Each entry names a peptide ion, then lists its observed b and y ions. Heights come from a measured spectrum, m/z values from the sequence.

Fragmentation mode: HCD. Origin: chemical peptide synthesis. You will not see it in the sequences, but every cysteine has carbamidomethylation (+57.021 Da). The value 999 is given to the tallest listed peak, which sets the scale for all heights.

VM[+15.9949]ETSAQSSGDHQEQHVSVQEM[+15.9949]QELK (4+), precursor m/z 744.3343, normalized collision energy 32
247.1111 <999> b2
1107.5350 <682> y9
910.0754 <341> y24+++
1106.5004 <260> y19++
147.1128 <220> y1
921.4346 <217> y7
260.1969 <205> y2
517.2980 <102> y4
1170.5297 <101> y20++
833.3786 <97> y22+++
376.1537 <91> b3
933.4442 <89> y15++
1020.5031 <69> y8
664.3334 <65> y5
1300.0881 <60> y23++
1019.4684 <59> y17++
1249.5642 <59> y22++
780.6889 <56> y20+++
672.3348 <55> y11++
771.0012 <52> b21+++
1206.0482 <52> y21++
736.3641 <51> y12++
959.0872 <47> y25+++
1091.4769 <46> b20++
1206.6035 <41> y10
804.3679 <38> y21+++
491.2452 <36> y12+++
816.3337 <36> b15++
510.7552 <30> y8++
990.9576 <30> y16++
752.3044 <22> b14++
603.8054 <18> y10++
867.0612 <14> y23+++
850.3611 <12> b8
564.2334 <10> b5
1062.9844 <9> y18++

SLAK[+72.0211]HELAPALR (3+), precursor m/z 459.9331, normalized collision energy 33
456.2929 <999> y4
175.1190 <765> y1
769.4567 <564> y7
640.4141 <551> y6
453.7614 <539> y8++
906.5156 <479> y8
527.3300 <388> y5
201.1234 <333> b2
228.6501 <248> y4++
589.3380 <196> y10++
288.2030 <167> y2
359.2401 <167> y3
738.3781 <164> b6
553.8195 <146> y9++
272.1605 <84> b3
851.4622 <41> b7
609.3355 <32> b5
510.2797 <30> b9++
922.4993 <27> b8
369.6927 <21> b6++
645.8801 <19> y11++

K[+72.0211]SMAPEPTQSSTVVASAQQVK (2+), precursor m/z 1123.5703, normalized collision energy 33
419.1959 <999> b3
1530.8123 <575> y15
731.4046 <446> y7
288.1554 <439> b2
490.2330 <403> b4
830.4730 <334> y8
1756.9076 <328> y17
1204.6532 <321> y12
660.3675 <254> y6
765.9097 <199> y15++
1030.5891 <181> y10
573.3355 <180> y5
878.9574 <173> y17++
1117.6212 <162> y11
929.5414 <137> y9
147.1128 <93> y1

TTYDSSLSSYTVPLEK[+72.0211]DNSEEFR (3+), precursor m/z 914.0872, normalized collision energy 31
718.3386 <999> y11++
1435.6699 <869> y11
896.3745 <435> y7
781.3475 <332> y6
322.1874 <290> y2
1225.5331 <290> y9
203.1026 <277> b2
1096.4906 <257> y8
768.3410 <119> b7
667.3046 <105> y5
451.2299 <97> y3
580.2725 <87> y4
1338.6172 <87> y10
481.1929 <62> b4
655.2570 <61> b6
226.1186 <50> y3++
548.7489 <39> y8++
767.8728 <36> y12++
568.2249 <36> b5
613.2702 <33> y9++
1635.7860 <33> y13
1269.5796 <32> y21++
942.4051 <30> b9
1105.4684 <28> b10
1534.7384 <27> y12
669.8123 <25> y10++
855.3730 <23> b8
1206.5161 <21> b11
366.1660 <21> b3
1043.5024 <17> y17++
1305.5845 <15> b12
1402.6372 <7> b13
1145.5159 <4> b20++
1037.4786 <4> b18++
986.9604 <3> y16++
1644.7639 <3> b15
1188.0479 <2> y20++

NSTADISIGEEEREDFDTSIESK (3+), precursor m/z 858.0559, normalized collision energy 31
985.9449 <999> y17++
1100.0004 <799> y19++
1042.4869 <756> y18++
1135.5189 <583> y20++
202.0822 <542> b2
234.1448 <511> y2
1186.0428 <442> y21++
363.1874 <394> y3
147.1128 <356> y1
664.3512 <313> y6
489.1940 <297> b5
792.8549 <260> y13++
885.8868 <241> y15++
942.4289 <233> y16++
1117.5007 <195> b11
476.2715 <174> y4
1041.4735 <101> y9
303.1299 <98> b3
926.4465 <92> y8
563.3035 <63> y5
1170.5161 <59> y10
1229.5588 <49> y22++
1770.7665 <45> y15
602.2780 <41> b6
663.8123 <28> y11++
521.2404 <28> y9++
1213.5275 <27> b22++
689.3101 <22> b7
1326.6172 <17> y11
1402.6445 <16> b13
728.3336 <14> y12++

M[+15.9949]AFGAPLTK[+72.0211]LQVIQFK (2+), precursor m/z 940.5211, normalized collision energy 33
1386.8356 <999> y11
219.0798 <597> b2
366.1482 <435> b3
294.1812 <263> y2
535.3239 <255> y4
875.5349 <250> y7
423.1697 <247> b4
1176.6987 <243> y9
762.4509 <221> y6
422.2398 <201> y3
634.3923 <199> y5
1075.6510 <192> y8
1514.8940 <180> y13
494.2068 <175> b5
147.1128 <173> y1
693.9214 <159> y11++
1289.7827 <73> y10
1457.8727 <46> y12

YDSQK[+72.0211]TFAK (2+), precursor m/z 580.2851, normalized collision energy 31
218.1499 <999> y2
881.4727 <930> y7
666.3821 <838> y5
147.1128 <803> y1
466.2660 <803> y4
279.0975 <733> b2
996.4996 <676> y8
365.2183 <608> y3
366.1296 <138> b3
441.2400 <37> y7++
795.3519 <20> b6
494.1881 <11> b4

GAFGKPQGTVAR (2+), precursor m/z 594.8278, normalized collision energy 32
728.4050 <999> y7
530.7985 <102> y10++
913.5214 <101> y9
333.1557 <73> b4
428.7536 <63> y8++
364.7061 <58> y7++
276.1343 <53> b3
175.1190 <48> y1
457.2643 <47> y9++
856.4999 <38> y8
503.2936 <37> y5
461.2507 <34> b5
129.0659 <23> b2
631.3522 <23> y6
1060.5898 <20> y10
558.3035 <19> b6
246.1561 <15> y2
566.3171 <10> y11++
446.2722 <7> y4
1014.5367 <6> b11
345.2245 <5> y3
686.3621 <5> b7
943.4996 <4> b10
1131.6270 <4> y11
743.3835 <3> b8

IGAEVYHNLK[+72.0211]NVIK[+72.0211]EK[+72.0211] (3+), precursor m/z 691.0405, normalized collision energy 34
979.5151 <999> y15++
171.1128 <946> b2
1301.7311 <570> y9
719.8986 <486> y10++
110.0706 <419> y1++
1074.6041 <376> y7
884.4261 <313> b8
242.1499 <300> b3
1438.7900 <294> y10
801.4303 <283> y11++
1187.6882 <242> y8
997.5101 <205> b9
850.9645 <191> y12++
951.0044 <180> y14++
371.1925 <129> b4
915.4858 <119> y13++
1601.8534 <102> y11
770.3832 <61> b7
537.8057 <31> y7++
470.2609 <23> b5
1829.9644 <20> y13
348.1765 <17> y2

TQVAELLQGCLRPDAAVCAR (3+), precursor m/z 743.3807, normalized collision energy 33
950.4800 <999> y17++
230.1135 <840> b2
175.1190 <789> y1
1000.0142 <783> y18++
914.9615 <583> y16++
793.8981 <473> y14++
647.3293 <457> y6
850.4402 <442> y15++
737.3561 <378> y13++
673.3268 <270> y12++
329.1819 <206> b3
859.4091 <145> y8
508.2587 <84> y9++
246.1561 <63> y2

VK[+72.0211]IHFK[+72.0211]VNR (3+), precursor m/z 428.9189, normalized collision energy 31
593.3406 <999> y8++
436.7405 <924> y6++
735.4148 <624> y5
493.2825 <465> y7++
588.3464 <304> y4
388.2303 <245> y3
872.4737 <225> y6
300.1918 <189> b2
175.1190 <120> y1
289.1619 <100> y2
368.2110 <84> y5++
550.3348 <69> b4
413.2758 <51> b3
275.6710 <43> b4++
897.5193 <32> b6
697.4032 <25> b5
449.2633 <20> b6++
294.6768 <16> y4++
985.5578 <15> y7
996.5877 <6> b7
1110.6306 <1> b8

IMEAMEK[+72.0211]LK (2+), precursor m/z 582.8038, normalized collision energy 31
920.4758 <999> y7
147.1128 <842> y1
791.4332 <770> y6
245.1318 <465> b2
1051.5162 <410> y8
589.3555 <289> y4
460.3130 <117> y3
720.3961 <116> y5
260.1969 <96> y2
526.2618 <88> y8++
374.1744 <58> b3
445.2115 <42> b4
1018.4948 <26> b8

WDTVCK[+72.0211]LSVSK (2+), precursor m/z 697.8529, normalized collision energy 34
147.1128 <999> y1
420.2453 <616> y4
234.1448 <503> y2
302.1135 <411> b2
403.1612 <355> b3
533.3293 <346> y5
333.2133 <283> y3
733.4454 <239> y6

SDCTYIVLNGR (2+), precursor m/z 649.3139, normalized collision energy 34
671.4199 <999> y6
558.3358 <983> y5
175.1190 <967> y1
834.4832 <850> y7
935.5309 <599> y8
459.2674 <591> y4
203.0663 <281> b2
346.1833 <280> y3
232.1404 <192> y2
363.0969 <157> b3
1095.5615 <125> y9
627.2079 <54> b5
464.1446 <47> b4